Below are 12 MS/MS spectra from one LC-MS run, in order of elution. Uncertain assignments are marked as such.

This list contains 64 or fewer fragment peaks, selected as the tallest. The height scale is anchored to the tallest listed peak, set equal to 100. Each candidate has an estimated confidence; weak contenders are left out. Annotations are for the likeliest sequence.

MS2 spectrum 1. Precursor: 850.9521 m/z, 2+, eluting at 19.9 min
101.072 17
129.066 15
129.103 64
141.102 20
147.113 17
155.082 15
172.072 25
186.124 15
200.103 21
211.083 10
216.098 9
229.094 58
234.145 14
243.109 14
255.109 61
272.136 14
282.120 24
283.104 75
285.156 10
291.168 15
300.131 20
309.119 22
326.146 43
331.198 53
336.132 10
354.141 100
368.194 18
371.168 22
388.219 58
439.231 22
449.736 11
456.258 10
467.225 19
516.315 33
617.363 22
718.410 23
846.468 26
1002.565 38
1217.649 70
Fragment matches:
147.113 y1 +K
234.145 y2 +S
331.198 y3 +P
516.315 y4 +K[Carbamidomethyl]
617.363 y5 +T
718.410 y6 +T
846.468 y7 +Q
1002.565 y9 +GV
1217.649 y11 +SQ
172.072 b2 +GN
229.094 b3 +G
300.131 b4 +A
371.168 b5 +A
129.103 y1-18
211.083 b3-18
282.120 b4-18
283.104 b4-17
354.141 b5-17
467.225 b6-17
272.136 a4
129.066 GA internal
200.103 GAA internal
216.098 SQ internal
243.109 NGA internal
285.156 QGV internal
388.219 TTK[Carbamidomethyl] internal
101.072 immonium Q
Top candidate: GNGAAISQGVQTTK[Carbamidomethyl]PSK
Conf.: 70%

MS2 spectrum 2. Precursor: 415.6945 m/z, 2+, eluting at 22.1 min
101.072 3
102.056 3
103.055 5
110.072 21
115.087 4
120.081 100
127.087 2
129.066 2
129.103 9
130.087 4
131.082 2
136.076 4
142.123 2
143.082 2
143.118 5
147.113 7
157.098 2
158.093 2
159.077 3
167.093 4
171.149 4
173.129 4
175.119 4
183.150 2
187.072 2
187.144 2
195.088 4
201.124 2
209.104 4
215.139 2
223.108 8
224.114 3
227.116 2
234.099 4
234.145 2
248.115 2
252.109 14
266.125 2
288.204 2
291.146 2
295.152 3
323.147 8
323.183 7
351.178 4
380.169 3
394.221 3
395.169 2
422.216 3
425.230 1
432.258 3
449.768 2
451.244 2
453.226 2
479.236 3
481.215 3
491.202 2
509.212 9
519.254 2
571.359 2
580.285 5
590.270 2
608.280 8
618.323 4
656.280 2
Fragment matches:
223.108 y2 +FG
157.098 b2 +VG
351.178 b4 +GH
422.216 b5 +A
479.236 b6 +G
608.280 b7 +E
656.280 y7-18
590.270 b7-18
129.103 a2
323.183 a4
394.221 a5
451.244 a6
580.285 a7
101.072 AG-28 internal
129.066 AG internal
159.077 GE-28 internal
167.093 GH-28 internal
187.072 GE internal
195.088 GH internal
209.104 HA internal
252.109 GGH internal
266.125 GHA internal
323.147 GGHA internal
395.169 HAGE internal
102.056 immonium E
110.072 immonium H
120.081 immonium F
Top candidate: VGGHAGEFG
Conf.: 60%

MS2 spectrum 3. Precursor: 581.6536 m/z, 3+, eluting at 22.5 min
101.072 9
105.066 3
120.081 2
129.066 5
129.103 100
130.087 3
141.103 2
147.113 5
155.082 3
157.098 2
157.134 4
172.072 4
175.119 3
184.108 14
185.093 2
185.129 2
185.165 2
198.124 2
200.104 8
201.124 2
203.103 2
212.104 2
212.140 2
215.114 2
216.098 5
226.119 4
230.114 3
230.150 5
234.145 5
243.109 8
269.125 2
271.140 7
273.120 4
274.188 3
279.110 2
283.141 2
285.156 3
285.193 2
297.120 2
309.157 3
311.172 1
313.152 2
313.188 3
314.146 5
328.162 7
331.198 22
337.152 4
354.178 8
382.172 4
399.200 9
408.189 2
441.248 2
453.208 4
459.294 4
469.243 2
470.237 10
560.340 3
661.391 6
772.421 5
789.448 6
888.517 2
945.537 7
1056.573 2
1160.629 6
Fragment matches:
147.113 y1 +K
234.145 y2 +S
331.198 y3 +P
459.294 y4 +K
230.150 y4(2+)
560.340 y5 +T
661.391 y6 +T
789.448 y7 +Q
888.517 y8 +V
945.537 y9 +G
1160.629 y11 +SQ
157.098 b1 +[Carbamidomethyl]-V
271.140 b2 +N
328.162 b3 +G
399.200 b4 +A
470.237 b5 +A
130.087 y1-17
313.188 y3-18
772.421 y7-17
1056.573 y10-17
382.172 b4-17
453.208 b5-17
129.103 a1
129.066 GA internal
157.134 AI-28 internal
172.072 NG internal
185.093 PS internal
185.129 AI internal
200.104 GAA internal
201.124 IS internal
203.103 TT internal
212.104 QT-18 internal
216.098 SQ internal
230.114 QT internal
243.109 NGA internal
273.120 SQG internal
285.156 QGV internal
314.146 NGAA internal
101.072 immonium Q
Top candidate: [Carbamidomethyl]-VNGAAISQGVQTTKPSK
Conf.: 75%

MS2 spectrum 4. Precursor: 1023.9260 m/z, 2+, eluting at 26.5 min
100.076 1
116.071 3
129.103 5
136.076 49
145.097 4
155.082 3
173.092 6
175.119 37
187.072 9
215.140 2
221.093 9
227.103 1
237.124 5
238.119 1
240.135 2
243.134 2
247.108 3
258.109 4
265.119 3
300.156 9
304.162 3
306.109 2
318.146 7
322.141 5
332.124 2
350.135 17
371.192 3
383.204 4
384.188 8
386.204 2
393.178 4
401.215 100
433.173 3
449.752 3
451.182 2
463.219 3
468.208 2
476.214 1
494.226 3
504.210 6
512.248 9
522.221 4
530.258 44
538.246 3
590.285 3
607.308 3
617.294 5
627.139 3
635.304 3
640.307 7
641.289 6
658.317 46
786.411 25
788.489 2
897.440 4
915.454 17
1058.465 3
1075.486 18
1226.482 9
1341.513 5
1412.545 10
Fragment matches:
175.119 y1 +R
304.162 y2 +E
401.215 y3 +P
530.258 y4 +E
658.317 y5 +Q
786.411 y6 +K
915.454 y7 +E
1075.486 y8 +C[Carbamidomethyl]
538.246 y8(2+)
1226.482 y9 +C[Trioxidation]
1341.513 y10 +D
1412.545 y11 +A
173.092 b2 +AT
393.178 b4 +YG
522.221 b5 +E
635.304 b6 +L
383.204 y3-18
384.188 y3-17
512.248 y4-18
640.307 y5-18
641.289 y5-17
897.440 y7-18
1058.465 y8-17
155.082 b2-18
318.146 b3-18
504.210 b5-18
617.294 b6-18
145.097 a2
494.226 a5
607.308 a6
187.072 GE internal
215.140 EL-28 internal
221.093 YG internal
227.103 EP internal
237.124 TY-28 internal
243.134 EL internal
247.108 TY-18 internal
258.109 QE internal
265.119 TY internal
300.156 GEL internal
322.141 TYG internal
332.124 YGE-18 internal
350.135 YGE internal
371.192 GELA internal
386.204 EKQ internal
451.182 TYGE internal
463.219 YGEL internal
136.076 immonium Y
Top candidate: ATYGELADC[Trioxidation]C[Carbamidomethyl]EKQEPER
Conf.: 90%

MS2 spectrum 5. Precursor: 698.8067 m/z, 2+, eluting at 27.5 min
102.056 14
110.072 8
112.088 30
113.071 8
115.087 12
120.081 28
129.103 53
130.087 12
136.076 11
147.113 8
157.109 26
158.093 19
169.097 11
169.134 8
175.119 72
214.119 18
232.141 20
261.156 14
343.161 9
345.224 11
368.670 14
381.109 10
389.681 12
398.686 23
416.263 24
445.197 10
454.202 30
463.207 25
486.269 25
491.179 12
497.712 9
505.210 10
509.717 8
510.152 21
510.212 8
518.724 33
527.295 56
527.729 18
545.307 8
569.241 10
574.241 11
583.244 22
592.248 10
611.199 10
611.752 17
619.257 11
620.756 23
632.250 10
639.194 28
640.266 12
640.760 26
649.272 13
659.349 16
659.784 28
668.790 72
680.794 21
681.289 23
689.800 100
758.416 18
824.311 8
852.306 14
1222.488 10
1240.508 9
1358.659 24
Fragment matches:
175.119 y1 +R
232.141 y2 +G
345.224 y3 +L
416.263 y4 +A
545.307 y5 +E
659.349 y7 +GG
758.416 y8 +V
592.248 y11(2+) +E[Cation:Ca]EE
649.272 y12(2+) +N
214.119 b2 +VN
381.109 b3 +E[Cation:Ca]
510.152 b4 +E
639.194 b5 +E
852.306 b8 +VGG
1222.488 b12
157.109 y1-18
158.093 y1-17
527.295 y5-18
583.244 y11-18(2+)
640.266 y12-18(2+)
640.760 y12-17(2+)
611.199 a5
824.311 a8
689.800 p-18(2+)
343.161 EVGG internal
102.056 immonium E
112.088 immonium R-17
Top candidate: VNEEEVGGEALGR and a calcium ion in place of two protons (+37.947 Da), position not fixed by the fragments
Conf.: 90%

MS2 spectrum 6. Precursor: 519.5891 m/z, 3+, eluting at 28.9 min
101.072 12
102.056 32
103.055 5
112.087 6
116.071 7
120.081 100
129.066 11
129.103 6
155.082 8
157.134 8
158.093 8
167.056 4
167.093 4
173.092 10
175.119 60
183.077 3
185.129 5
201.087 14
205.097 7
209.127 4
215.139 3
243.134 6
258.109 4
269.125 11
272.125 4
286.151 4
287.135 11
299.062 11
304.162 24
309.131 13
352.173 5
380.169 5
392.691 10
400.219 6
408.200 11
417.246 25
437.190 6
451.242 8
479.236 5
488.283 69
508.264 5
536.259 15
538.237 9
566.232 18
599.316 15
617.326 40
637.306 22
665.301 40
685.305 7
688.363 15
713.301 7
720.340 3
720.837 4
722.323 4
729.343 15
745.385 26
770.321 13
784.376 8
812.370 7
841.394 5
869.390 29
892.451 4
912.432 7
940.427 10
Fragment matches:
175.119 y1 +R
304.162 y2 +E
417.246 y3 +L
209.127 y3(2+)
488.283 y4 +A
617.326 y5 +E
688.363 y6 +A
745.385 y7 +G
892.451 y8 +F
729.343 y14(2+)
408.200 b4
479.236 b5 +A
536.259 b6 +G
665.301 b7 +E
812.370 b8 +F
869.390 b9 +G
940.427 b10 +A
158.093 y1-17
286.151 y2-18
287.135 y2-17
400.219 y3-17
599.316 y5-18
720.340 y14-18(2+)
720.837 y14-17(2+)
129.103 a2
451.242 a5
508.264 a6
637.306 a7
784.376 a8
841.394 a9
912.432 a10
101.072 AG-28 internal
129.066 AG internal
157.134 AL-28 internal
173.092 AE-28 internal
183.077 AE-18 internal
185.129 AL internal
201.087 AE internal
205.097 FG internal
215.139 LE-28 internal
243.134 LE internal
258.109 AGE internal
272.125 AEA internal
309.131 GGH[Carbamidomethyl] internal
380.169 GGH[Carbamidomethyl]A internal
102.056 immonium E
112.087 immonium R-17
120.081 immonium F
Top candidate: VGGH[Carbamidomethyl]AGEFGAEALER
Conf.: 50%
Not ruled out: [Carbamidomethyl]-VGGHAGEFGAEALER (20%)

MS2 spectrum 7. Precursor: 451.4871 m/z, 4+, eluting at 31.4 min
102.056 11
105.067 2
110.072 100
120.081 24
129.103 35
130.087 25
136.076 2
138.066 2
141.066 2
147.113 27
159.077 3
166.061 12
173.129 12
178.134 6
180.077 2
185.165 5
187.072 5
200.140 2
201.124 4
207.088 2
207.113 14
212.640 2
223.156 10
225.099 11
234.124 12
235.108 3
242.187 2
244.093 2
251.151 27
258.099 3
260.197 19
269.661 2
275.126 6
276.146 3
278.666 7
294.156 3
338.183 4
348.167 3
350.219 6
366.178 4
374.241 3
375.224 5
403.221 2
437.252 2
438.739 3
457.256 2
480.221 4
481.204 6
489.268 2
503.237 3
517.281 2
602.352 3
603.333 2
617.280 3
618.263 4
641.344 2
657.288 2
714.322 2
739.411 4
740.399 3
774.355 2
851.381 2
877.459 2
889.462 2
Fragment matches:
147.113 y1 +K
260.197 y2 +L
375.224 y3 +N[Deamidated]
603.333 y5 +LD
740.399 y6 +H
877.459 y7 +H
517.281 y9(2+) +GV
350.219 b3 +VLH
437.252 b4 +S
641.344 b6 +FG
129.103 y1-18
130.087 y1-17
242.187 y2-18
185.165 a2
159.077 GE-28 internal
187.072 GE internal
207.088 HS-18 internal
207.113 SF-28 internal
223.156 LH-28 internal
225.099 HS internal
235.108 SF internal
244.093 GEG internal
251.151 LH internal
275.126 HH internal
294.156 GVH internal
338.183 LHS internal
366.178 HLD internal
481.204 HLDN[Deamidated] internal
503.237 HHLD internal
102.056 immonium E
110.072 immonium H
120.081 immonium F
Top candidate: VLHSFGEGVHHLDN[Deamidated]LK
Conf.: 65%

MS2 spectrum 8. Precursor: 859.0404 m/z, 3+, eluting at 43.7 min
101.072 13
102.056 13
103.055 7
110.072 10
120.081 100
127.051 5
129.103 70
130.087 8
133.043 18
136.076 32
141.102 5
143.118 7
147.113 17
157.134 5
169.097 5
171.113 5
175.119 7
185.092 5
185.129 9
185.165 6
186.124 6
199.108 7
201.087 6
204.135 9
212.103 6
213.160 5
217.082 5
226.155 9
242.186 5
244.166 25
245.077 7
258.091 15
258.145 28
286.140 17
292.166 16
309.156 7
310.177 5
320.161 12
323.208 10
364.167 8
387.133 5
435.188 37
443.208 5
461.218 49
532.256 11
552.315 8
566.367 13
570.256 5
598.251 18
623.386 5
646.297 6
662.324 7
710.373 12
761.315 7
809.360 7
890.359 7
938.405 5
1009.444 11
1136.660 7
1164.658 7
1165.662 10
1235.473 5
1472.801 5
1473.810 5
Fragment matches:
147.113 y1 +K
204.135 y2 +G
364.167 y3 +C[Carbamidomethyl]
461.218 y4 +P
532.256 y5 +A
646.297 y6 +N
809.360 y7 +Y
938.405 y8 +E
1009.444 y9 +A
320.161 b2 +[Carbamidomethyl]-VY
435.188 b3 +D
598.251 b4 +Y
761.315 b5 +Y
890.359 b6 +E
1235.473 b9 +TDE
130.087 y1-17
186.124 y2-18
443.208 y4-18
129.103 a1
292.166 a2
570.256 a4
141.102 AP-28 internal
157.134 AI-28 internal
169.097 AP internal
185.129 AI internal
201.087 AE internal
217.082 TD internal
245.077 DE internal
258.091 PC[Carbamidomethyl] internal
102.056 immonium E
120.081 immonium F
133.043 immonium C(cam)
136.076 immonium Y
Top candidate: [Carbamidomethyl]-VYDYYETDEFAIAEYNAPC[Carbamidomethyl]GK
Conf.: 75%

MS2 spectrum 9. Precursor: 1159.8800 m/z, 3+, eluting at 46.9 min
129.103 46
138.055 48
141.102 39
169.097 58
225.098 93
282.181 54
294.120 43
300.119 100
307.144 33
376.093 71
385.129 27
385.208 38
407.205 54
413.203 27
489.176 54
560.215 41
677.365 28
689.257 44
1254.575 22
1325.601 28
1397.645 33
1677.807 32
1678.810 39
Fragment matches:
307.144 y2 +C[Carbamidomethyl]K
677.365 y5 +KEI
1254.575 y10
1325.601 y11 +A
1677.807 y15
225.098 b2 +SH
376.093 b3 +C[Trioxidation]
489.176 b4 +I
560.215 b5 +A
689.257 b6 +E
129.103 y1-18
141.102 PA-28 internal
169.097 PA internal
282.181 LPA internal
300.119 PSD internal
413.203 DLPS internal
1678.810 y15+i
Top candidate: SHC[Trioxidation]IAEVKEDDLPSDLPALAADFAEDKEIC[Carbamidomethyl]K
Conf.: 40%

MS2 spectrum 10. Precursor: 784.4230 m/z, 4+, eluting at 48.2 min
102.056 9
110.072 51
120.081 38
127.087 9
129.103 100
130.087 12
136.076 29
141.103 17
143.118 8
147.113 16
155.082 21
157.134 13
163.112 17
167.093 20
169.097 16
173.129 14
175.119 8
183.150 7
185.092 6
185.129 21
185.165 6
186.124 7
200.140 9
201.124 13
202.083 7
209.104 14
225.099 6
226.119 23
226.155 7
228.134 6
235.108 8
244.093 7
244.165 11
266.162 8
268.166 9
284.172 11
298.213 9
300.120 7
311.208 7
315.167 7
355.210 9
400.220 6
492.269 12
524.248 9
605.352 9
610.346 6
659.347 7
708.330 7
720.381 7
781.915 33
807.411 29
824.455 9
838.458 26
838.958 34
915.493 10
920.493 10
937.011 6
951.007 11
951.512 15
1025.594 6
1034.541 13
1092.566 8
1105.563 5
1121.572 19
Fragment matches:
147.113 y1 +K
284.172 y2 +H
355.210 y3 +A
492.269 y4 +H
605.352 y5 +L
720.381 y6 +D
807.411 y7 +S
920.493 y8 +L
1034.541 y9 +N
1121.572 y10 +S
400.220 b4
1025.594 b11
610.346 b12(2+) +H[Carbamidomethyl]
781.915 b15(2+) +LDD
838.458 b16(2+) +L
915.493 b18(2+) +PG
951.007 b19(2+) +A
129.103 y1-18
130.087 y1-17
266.162 y2-18
268.166 b3-17
226.119 PGA internal
228.134 AVG internal
244.093 GDA internal
315.167 LSN internal
110.072 immonium H
838.958 b16(2+)+i
951.512 b19(2+)+i
Top candidate: KVGDALTLAVGH[Carbamidomethyl]LDDLPGALSNLSDLHAHK
Conf.: 45%
Not ruled out: [Carbamidomethyl]-KVGDALTLAVGHLDDLPGALSNLSDLHAHK (15%); K[Carbamidomethyl]VGDALTLAVGHLDDLPGALSNLSDLHAHK (5%)

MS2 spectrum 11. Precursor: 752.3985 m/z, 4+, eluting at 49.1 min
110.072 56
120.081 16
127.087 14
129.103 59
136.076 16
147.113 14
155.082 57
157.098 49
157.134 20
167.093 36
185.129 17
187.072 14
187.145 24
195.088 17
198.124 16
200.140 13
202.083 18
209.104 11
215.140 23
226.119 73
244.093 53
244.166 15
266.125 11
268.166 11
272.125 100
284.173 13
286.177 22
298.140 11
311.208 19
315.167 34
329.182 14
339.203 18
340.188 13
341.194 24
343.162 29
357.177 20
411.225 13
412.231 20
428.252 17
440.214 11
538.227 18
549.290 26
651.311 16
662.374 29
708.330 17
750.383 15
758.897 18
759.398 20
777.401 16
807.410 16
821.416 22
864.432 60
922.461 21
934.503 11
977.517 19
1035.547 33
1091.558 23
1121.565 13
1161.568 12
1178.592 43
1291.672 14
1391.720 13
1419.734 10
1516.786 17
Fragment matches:
147.113 y1 +K
341.194 y2 +H[Carbamidomethyl]
412.231 y3 +A
549.290 y4 +H
662.374 y5 +L
777.401 y6 +D
864.432 y7 +S
977.517 y8 +L
1091.558 y9 +N
1178.592 y10 +S
1291.672 y11 +L
1419.734 y13 +GA
1516.786 y14 +P
758.897 y14(2+)
157.098 b2 +VG
272.125 b3 +D
343.162 b4 +A
759.398 y6-18
1161.568 y10-17
750.383 y14-17(2+)
129.103 a2
315.167 a4
127.087 PG-28 internal
155.082 PG internal
157.134 AL-28 internal
167.093 GH-28 internal
185.129 AL internal
187.072 DA internal
187.145 LT-28 internal
195.088 GH internal
202.083 SN internal
209.104 HA internal
215.140 LT internal
226.119 PGA internal
244.093 GDA internal
266.125 AH[Carbamidomethyl] internal
268.166 LPG internal
286.177 ALT internal
329.182 GALS internal
339.203 LPGA internal
357.177 GDAL internal
428.252 LSNL internal
110.072 immonium H
Top candidate: VGDALTLAVGHLDDLPGALSNLSDLHAH[Carbamidomethyl]K
Conf.: 65%
Not ruled out: VGDALTLAVGHLDDLPGALSNLSDLH[Carbamidomethyl]AHK (5%)

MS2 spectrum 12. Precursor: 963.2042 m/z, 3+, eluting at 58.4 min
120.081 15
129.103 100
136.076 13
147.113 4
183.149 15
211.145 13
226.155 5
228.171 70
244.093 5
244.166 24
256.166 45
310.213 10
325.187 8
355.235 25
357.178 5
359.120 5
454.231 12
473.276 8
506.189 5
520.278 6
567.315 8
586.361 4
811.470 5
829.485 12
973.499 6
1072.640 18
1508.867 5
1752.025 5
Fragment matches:
147.113 y1 +K
244.166 y2 +P
1072.640 y9
1752.025 y15
256.166 b2 +[Carbamidomethyl]-VV
355.235 b3 +V
973.499 b8
226.155 y2-18
129.103 a1
228.171 a2
183.149 PL-28 internal
211.145 PL internal
244.093 EN internal
310.213 PLV internal
325.187 PLN internal
357.178 LNE internal
359.120 DEN internal
454.231 PLNE internal
473.276 PLVY internal
506.189 DENF internal
520.278 YIKD internal
567.315 PLNEL internal
586.361 PLVYI internal
120.081 immonium F
136.076 immonium Y
Top candidate: [Carbamidomethyl]-VVVLDENFYPLNELIPLVYIKDPK
Conf.: 40%

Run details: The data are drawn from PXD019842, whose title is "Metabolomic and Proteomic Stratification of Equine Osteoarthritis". Sample from Equus caballus. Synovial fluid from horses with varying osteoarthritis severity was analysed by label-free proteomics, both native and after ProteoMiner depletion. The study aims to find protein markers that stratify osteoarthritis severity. The proteins underwent trypsin digestion. Run on Q Exactive.